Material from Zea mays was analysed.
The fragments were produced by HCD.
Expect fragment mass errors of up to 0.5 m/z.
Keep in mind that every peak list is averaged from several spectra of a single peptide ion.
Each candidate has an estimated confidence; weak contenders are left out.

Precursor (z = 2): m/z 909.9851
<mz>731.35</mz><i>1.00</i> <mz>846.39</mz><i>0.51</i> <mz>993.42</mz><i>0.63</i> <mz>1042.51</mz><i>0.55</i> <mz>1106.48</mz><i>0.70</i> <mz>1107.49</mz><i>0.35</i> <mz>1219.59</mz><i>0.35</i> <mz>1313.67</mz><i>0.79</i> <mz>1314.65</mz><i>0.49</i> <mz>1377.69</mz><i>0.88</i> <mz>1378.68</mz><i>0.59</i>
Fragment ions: 731.35 is y7, 846.39 is y8 +D, 993.42 is y9 +M(+15.99), 1106.48 is y10 +L, 1219.59 is y11 +L, 1377.69 is y13 +GT, 1107.49 is y10 isotope, 1378.68 is y13 isotope
Best match: SAIGIGTLLM(+15.99)DGLGDTIR [probable, 90%]
Calculated mass: 1817.9557 Da; Share of listed intensity explained: 73%; Bonds covered: 6 of 17; Order not shown by the fragments: S1-I5, G6-T7, G12-R18